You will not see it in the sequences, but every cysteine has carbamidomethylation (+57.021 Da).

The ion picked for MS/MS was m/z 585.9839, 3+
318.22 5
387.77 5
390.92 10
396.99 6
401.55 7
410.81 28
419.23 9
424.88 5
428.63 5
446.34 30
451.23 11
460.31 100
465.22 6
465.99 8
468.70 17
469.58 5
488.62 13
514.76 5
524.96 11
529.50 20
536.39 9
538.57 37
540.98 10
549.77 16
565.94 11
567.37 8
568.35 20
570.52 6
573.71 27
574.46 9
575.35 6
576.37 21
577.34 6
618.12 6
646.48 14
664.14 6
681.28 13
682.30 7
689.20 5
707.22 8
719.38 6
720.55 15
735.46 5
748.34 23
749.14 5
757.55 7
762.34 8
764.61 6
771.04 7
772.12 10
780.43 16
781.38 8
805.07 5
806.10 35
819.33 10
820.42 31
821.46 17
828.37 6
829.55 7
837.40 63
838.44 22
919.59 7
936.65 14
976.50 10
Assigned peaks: y3+ +GNK at 318.22; y4+ +F at 465.22; y6+ +DT at 681.28; y7+ +V at 780.43; y7++ at 390.92; y8+ +G at 837.40; y8++ at 419.23; y9++ +V at 468.70; b7+ at 707.22; b8+ +L at 820.42; b9+ +V at 919.59; b9++ at 460.31; b10+ +G at 976.50; b10++ at 488.62; b11++ +V at 538.57; b13++ +DT at 646.48; b15++ +FG at 748.34; y7-H2O+ at 762.34; b9-H2O++ at 451.23; b11-H2O++ at 529.50; y6+ isotope at 682.30; y7+ isotope at 781.38; b8+ isotope at 821.46; y8+ isotope at 838.44
Possible sequences:
- IHNIGATLVGVDTFGNK (prob. 99%)
Molecular formula: C78H126N22O24
Intensity explained: 53%
Bond coverage: 8 of 16
Neutral mass: 1754.930 Da

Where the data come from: The proteins had been digested by trypsin. Spectra were acquired by CID fragmentation. Low-resolution MS/MS; allow 0.5 m/z on fragment masses.